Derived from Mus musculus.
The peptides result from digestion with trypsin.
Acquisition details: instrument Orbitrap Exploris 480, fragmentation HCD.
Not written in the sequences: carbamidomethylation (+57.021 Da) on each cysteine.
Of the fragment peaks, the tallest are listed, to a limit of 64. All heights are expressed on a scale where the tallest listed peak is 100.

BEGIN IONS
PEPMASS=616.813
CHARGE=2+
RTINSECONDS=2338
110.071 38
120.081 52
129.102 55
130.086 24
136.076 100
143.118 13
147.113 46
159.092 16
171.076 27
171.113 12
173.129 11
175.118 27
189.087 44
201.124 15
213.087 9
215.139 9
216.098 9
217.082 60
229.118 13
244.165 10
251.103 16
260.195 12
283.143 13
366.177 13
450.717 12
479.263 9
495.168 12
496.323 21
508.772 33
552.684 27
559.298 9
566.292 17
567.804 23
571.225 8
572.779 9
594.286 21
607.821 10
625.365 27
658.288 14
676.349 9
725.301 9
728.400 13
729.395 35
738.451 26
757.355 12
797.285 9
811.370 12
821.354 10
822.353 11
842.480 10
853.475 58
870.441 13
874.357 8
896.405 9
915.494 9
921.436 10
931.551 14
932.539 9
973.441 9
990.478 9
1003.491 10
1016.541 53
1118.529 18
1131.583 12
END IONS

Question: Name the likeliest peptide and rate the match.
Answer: TN(deam)YDIEHVIK (prob. 0.99)

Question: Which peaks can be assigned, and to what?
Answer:
147.113 → y1
260.195 → y2
496.323 → y4
625.365 → y5
738.451 → y6
853.475 → y7
1016.541 → y8
508.772 → y8(2+)
566.292 → y9(2+)
217.082 → b2
495.168 → b4
874.357 → b7
129.102 → y1-H2O
130.086 → y1-NH3
189.087 → a2
201.124 → int. DI-CO
229.118 → int. DI
366.177 → int. EHV
479.263 → int. IEHV
110.071 → Imm-H
136.076 → Imm-Y

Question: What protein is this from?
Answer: Annexin A6 (Anxa6, P14824), residues 570 to 579.

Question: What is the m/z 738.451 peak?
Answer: You are looking at y6 at m/z 738.451, which corresponds to the last 6 residues (IEHVIK), charge 1+.

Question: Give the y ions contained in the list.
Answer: y1, y2, y4, y5, y6, y7, y8 and y9.